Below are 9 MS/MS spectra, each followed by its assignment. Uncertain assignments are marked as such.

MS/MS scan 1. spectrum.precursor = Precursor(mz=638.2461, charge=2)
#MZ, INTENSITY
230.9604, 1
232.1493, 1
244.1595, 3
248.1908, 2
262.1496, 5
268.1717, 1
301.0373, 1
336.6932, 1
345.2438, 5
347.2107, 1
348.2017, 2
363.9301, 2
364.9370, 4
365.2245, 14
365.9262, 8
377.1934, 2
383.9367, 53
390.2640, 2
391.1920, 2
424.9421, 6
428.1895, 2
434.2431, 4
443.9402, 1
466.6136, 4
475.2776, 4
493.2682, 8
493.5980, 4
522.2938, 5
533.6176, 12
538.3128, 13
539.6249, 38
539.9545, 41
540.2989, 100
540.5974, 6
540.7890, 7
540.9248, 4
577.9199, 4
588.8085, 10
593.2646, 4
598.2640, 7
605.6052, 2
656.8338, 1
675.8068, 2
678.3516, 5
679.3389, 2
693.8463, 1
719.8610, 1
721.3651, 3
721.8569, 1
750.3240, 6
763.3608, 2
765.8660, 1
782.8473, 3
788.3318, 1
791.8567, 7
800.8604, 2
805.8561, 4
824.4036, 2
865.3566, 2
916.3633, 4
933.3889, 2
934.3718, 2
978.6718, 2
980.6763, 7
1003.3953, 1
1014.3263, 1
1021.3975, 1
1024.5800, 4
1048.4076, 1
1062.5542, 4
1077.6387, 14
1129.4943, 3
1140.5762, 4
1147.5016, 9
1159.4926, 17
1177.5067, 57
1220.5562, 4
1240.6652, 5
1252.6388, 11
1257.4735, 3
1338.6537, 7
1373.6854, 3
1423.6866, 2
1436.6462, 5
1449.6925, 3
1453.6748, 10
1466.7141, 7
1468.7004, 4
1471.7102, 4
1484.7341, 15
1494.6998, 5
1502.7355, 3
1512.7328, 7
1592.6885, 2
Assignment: RSS[Phospho]DTEEESR (0.60) or RS[Phospho]SDTEEESR (0.30)
Interpreted peaks (first sequence):
y6 750.32
y2 262.15
b8-H3PO4 916.36
y7 865.36
b4-H3PO4 428.19
y8-H3PO4 934.37
y3 391.19
y9-H3PO4 1021.40
b9-H3PO4 1003.40

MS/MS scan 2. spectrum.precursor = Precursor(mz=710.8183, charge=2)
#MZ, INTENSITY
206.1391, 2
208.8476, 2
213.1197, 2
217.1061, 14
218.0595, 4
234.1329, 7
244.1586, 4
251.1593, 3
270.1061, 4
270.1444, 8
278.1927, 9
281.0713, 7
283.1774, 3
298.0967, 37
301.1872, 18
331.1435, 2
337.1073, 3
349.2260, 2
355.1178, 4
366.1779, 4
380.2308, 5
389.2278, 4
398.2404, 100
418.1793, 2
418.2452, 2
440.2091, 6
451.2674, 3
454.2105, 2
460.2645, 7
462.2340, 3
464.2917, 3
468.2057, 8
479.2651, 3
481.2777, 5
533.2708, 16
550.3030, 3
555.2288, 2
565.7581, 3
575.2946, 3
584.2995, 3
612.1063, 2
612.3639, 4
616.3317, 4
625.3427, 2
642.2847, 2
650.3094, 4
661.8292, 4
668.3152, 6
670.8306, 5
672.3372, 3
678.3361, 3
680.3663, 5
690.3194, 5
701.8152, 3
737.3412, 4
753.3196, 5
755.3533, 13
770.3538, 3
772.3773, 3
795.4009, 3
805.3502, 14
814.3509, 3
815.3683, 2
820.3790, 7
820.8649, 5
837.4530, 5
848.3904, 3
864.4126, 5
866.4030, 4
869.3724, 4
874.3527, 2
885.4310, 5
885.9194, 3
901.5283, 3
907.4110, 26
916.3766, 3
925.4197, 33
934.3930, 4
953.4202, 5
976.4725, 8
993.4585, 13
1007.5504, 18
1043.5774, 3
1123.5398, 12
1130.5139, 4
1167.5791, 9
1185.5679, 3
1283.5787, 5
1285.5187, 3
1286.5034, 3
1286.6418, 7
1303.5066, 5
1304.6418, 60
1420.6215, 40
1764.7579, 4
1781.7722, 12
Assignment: HC[Carbamidomethyl]GLSLSST[Phospho]PPGK (0.90) or HC[Carbamidomethyl]GLSLSS[Phospho]TPPGK (0.05)
Calculated mass: 1419.6218 Da | Explained intensity: 46% | Backbone bonds with an ion: 9 of 12 | Order not fixed by the main ion series: S8-T9, P11-K13
Interpreted peaks (first sequence):
y4 398.24
precursor 1420.62
b2 298.10
b9-H3PO4 925.42
y3 301.19
b7 755.35
y11 1123.54
b4 468.21
a4 440.21
b6 668.32
y5-H3PO4 481.28
y4-H2O 380.23
y7 753.32
y9 953.42
y12 1283.58
y8 866.40
precursor-H3PO4++ 661.83
b3 355.12
b6-H2O 650.31
a2 270.11
b7-H2O 737.34
b3-H2O 337.11
y3-H2O 283.18
precursor-H2O++ 701.82
y8-H2O 848.39
b5 555.23
C[Carbamidomethyl]GL internal 331.14
y12++ 642.28

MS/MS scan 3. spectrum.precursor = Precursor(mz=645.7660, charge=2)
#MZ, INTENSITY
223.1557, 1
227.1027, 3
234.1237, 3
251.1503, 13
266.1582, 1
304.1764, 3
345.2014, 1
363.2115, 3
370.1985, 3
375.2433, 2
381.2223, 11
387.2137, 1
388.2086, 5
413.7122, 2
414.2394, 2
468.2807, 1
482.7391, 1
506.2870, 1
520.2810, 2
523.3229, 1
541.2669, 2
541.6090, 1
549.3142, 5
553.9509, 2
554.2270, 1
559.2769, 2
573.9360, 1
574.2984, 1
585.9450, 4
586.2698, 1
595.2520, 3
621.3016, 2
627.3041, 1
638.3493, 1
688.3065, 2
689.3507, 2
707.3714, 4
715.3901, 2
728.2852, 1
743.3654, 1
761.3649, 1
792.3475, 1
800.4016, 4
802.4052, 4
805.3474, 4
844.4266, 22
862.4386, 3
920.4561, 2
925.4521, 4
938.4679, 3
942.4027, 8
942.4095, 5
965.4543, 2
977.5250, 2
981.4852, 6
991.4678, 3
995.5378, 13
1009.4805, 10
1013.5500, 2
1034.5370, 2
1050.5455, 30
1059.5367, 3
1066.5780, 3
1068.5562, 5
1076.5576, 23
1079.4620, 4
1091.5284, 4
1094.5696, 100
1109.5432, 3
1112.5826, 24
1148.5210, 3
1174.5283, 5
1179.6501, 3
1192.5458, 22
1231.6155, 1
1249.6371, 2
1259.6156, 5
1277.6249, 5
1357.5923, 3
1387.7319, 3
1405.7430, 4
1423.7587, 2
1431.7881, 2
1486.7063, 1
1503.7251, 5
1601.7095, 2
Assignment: IHHS[Phospho]TS[Phospho]HRR (0.55) or IHHS[Phospho]T[Phospho]SHRR (0.30)
Interpreted peaks (first sequence):
b2 251.15
y7-H3PO4 942.40
b3 388.21
y8-H3PO4 1079.46
y6-H3PO4 805.35
b3-H2O 370.20
a2 223.16
y5-H3PO4 638.35
y3 468.28

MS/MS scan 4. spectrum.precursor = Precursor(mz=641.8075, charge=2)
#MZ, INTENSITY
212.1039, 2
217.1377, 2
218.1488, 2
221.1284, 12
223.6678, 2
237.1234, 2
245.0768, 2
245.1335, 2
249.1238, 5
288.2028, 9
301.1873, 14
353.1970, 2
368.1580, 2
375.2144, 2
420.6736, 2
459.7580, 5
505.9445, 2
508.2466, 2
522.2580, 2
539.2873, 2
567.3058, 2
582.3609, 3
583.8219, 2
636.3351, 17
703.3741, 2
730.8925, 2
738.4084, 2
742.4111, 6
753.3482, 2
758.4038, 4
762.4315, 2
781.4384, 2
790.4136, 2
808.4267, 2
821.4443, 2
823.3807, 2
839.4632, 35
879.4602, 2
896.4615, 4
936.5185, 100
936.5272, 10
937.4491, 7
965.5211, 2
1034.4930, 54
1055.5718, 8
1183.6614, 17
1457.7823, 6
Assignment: FTPPSTALS[Phospho]PGK (0.80) or FTPPST[Phospho]ALSPGK (0.10)
Interpreted peaks (first sequence):
y10-H3PO4 936.52
y10 1034.49
y9-H3PO4 839.46
y3 301.19
a2 221.13
y9 937.45
y8-H3PO4 742.41
b2 249.12
y7 753.35

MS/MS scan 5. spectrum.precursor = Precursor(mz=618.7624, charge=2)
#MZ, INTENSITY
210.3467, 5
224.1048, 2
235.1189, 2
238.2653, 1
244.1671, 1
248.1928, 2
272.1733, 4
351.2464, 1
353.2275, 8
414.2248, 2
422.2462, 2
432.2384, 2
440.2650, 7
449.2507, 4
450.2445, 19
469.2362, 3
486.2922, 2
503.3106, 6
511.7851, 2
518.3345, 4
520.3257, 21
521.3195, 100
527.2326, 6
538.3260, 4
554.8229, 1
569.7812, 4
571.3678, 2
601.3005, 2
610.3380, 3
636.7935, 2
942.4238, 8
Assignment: IT[Phospho]PHTS[Phospho]PAPR (0.75) or IT[Phospho]PHT[Phospho]SPAPR (0.10)
Interpreted peaks (first sequence):
y8 942.42
y4 440.27
precursor-H3PO4++ 569.78
y2 272.17
y6-H3PO4 610.34

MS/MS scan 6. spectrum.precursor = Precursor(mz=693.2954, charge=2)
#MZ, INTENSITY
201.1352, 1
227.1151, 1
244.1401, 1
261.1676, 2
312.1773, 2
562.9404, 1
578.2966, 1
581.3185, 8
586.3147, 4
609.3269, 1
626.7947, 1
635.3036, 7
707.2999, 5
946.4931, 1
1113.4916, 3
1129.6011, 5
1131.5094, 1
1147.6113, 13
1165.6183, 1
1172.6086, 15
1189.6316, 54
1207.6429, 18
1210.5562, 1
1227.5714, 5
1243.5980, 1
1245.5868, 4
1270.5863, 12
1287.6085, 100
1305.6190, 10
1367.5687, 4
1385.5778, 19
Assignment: SRS[Phospho]RAS[Phospho]PATHR (0.85)
Calculated mass: 1384.5762 Da | Explained intensity: 13% | Backbone bonds with an ion: 3 of 10 | Order not fixed by the main ion series: S1-R2, S3-S6, P7-T9, H10-R11
Interpreted peaks:
precursor 1385.58
y5 581.32
b6-H3PO4 707.30
b10-H3PO4 1113.49
y2 312.18
b2-NH3 227.12
b2 244.14

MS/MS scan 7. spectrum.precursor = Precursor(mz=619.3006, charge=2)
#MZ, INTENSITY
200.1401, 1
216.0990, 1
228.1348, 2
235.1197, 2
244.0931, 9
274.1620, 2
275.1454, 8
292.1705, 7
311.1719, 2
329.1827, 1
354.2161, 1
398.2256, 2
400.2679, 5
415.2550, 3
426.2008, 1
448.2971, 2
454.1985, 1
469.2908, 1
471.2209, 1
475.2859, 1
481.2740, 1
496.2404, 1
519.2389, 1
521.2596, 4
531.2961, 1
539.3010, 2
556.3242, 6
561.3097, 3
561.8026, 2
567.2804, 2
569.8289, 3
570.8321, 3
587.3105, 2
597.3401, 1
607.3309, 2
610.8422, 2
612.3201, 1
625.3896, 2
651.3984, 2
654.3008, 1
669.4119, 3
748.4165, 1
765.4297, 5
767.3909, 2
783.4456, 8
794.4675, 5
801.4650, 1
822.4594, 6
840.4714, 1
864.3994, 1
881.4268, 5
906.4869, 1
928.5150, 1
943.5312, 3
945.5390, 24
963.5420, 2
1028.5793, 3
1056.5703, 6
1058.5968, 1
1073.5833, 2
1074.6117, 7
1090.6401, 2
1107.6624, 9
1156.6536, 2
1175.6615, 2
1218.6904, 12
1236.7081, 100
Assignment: GDALNLSS[Phospho]PKR (0.85)
Calculated mass: 1236.5864 Da | Explained intensity: 15% | Backbone bonds with an ion: 5 of 10 | Order not fixed by the main ion series: G1-A3, S7-S8, P9-R11
Interpreted peaks:
b3 244.09
y7-H3PO4 783.45
y5-H3PO4 556.32
y3 400.27
y7 881.43
y6-H3PO4 669.41
y6 767.39
b6-NH3 567.28
b5 471.22
y5 654.30
b5-NH3 454.20
a3 216.10
y4-H3PO4 469.29
y7-NH3 864.40

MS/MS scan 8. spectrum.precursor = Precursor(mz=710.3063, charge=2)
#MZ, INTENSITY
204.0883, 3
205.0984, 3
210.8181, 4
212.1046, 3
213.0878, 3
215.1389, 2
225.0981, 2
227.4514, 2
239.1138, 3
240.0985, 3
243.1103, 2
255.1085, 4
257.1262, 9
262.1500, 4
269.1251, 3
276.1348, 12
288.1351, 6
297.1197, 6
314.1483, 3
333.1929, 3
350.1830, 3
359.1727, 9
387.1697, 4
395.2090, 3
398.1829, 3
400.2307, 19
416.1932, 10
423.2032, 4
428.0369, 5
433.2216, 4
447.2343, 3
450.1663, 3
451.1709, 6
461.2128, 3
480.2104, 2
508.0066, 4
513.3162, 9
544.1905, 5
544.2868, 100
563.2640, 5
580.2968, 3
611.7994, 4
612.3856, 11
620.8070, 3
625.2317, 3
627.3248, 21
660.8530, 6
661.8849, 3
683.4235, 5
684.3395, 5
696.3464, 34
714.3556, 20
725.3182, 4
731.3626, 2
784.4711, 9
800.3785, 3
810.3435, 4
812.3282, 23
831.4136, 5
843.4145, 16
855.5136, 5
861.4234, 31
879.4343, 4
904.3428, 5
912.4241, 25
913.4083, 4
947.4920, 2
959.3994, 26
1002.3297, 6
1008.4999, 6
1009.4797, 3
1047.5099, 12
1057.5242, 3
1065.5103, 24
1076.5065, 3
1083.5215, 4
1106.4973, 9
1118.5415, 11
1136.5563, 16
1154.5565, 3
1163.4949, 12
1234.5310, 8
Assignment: GQAGFFST[Phospho]PGGASR (0.95)
Calculated mass: 1418.5980 Da | Explained intensity: 51% | Backbone bonds with an ion: 9 of 13 | Order not fixed by the main ion series: G1-Q2, S7-T8, S13-R14
Interpreted peaks:
y6 544.29
y9-H3PO4 861.42
y9 959.40
y11-H3PO4 1065.51
y8 812.33
y7-H3PO4 627.32
y8-H3PO4 714.36
y12-H3PO4 1136.56
y11 1163.49
AGF internal 276.13
b3 257.13
y12 1234.53
y10-H3PO4 1008.50
b4-NH3 297.12
y2 262.15
AGFF internal 423.20
a5 433.22
b3-NH3 240.10
y3 333.19
b4 314.15
b5 461.21
PGG internal 212.10
GF internal 205.10
y5 447.23
b3-H2O 239.11
y9++ 480.21

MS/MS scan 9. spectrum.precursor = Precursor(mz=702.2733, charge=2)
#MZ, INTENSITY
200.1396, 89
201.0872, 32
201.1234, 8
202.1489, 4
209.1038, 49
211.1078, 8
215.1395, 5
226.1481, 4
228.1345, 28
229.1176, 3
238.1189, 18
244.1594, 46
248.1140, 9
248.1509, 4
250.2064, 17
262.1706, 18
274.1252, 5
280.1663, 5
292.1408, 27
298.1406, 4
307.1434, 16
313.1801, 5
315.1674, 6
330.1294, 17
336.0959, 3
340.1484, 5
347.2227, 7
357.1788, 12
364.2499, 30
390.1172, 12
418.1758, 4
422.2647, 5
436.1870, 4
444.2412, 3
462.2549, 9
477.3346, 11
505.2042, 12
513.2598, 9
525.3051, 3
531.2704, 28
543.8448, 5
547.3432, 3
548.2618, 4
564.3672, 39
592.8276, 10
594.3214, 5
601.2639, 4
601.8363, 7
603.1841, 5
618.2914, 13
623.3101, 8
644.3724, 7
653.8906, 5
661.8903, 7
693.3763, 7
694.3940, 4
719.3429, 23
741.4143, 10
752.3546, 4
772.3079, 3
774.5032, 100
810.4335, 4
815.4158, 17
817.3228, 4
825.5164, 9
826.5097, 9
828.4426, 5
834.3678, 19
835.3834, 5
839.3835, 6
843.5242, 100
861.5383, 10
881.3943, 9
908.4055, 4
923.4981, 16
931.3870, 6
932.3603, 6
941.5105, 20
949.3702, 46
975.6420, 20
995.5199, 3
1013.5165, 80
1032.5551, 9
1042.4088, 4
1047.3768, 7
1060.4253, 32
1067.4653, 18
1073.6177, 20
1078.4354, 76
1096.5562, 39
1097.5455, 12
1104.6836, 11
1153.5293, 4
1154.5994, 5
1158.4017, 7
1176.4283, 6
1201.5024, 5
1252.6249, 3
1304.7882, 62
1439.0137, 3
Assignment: NLEDDTLS[Phospho]EC[Carbamidomethyl]K (0.98)
Calculated mass: 1402.5323 Da | Explained intensity: 22% | Backbone bonds with an ion: 7 of 10 | Order not fixed by the main ion series: N1-L2, T6-L7, C10-K11
Interpreted peaks:
a2 200.14
y9-H3PO4 1078.44
b2 228.13
y6-H3PO4 719.34
y7-H3PO4 834.37
y2 307.14
y5-H3PO4 618.29
y4-H3PO4 505.20
b3 357.18
b2-NH3 211.11
y9-H2O 1158.40
y8 1047.38
y9 1176.43
y7 932.36
y4 603.18
b3-NH3 340.15
y3-H2O 418.18
y3 436.19
y6 817.32

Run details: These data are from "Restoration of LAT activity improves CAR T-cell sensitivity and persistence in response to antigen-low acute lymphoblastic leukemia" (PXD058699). Material from Homo sapiens was analysed. Digestion: trypsin. What were the spectra measured on? Q Exactive HF-X. Peaks come from MaxQuant's processed lists, in which most multiply charged fragments are given as 1+.